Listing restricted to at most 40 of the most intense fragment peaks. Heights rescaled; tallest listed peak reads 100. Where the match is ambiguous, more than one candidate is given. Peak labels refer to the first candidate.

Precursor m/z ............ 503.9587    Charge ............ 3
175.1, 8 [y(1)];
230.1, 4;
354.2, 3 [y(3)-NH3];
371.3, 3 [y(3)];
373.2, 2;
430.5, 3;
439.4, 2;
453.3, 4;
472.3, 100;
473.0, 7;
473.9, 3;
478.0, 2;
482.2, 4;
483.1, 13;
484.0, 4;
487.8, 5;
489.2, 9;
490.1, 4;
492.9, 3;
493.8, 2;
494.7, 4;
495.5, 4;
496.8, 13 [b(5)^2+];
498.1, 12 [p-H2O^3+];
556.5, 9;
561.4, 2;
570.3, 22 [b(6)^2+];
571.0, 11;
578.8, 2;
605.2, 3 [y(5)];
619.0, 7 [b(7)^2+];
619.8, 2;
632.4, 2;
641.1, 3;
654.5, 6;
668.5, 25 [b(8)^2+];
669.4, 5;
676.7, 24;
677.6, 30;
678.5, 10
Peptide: (+229.16)-K(+229.16)GTC(+57.02)SFPVR
Certainty: 99%
Could also be: none found
Modified residues: a TMT 6/10/11-plex tag on the N-terminus, a TMT 6/10/11-plex tag on K1 and carbamidomethylation on C4 | Formula: C61[13C]8H114N16[15N]2O17S | Intensity explained: 25% | Measured neutral mass: 1508.854 Da | Residues the ladder does not order: K1-C4

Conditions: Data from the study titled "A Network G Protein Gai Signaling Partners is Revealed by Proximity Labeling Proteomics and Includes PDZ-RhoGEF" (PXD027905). The sample is from Homo sapiens. The peptides come from proteins digested with trypsin. Measured on Orbitrap Fusion (CID). Fragment m/z values are accurate only to about 0.5.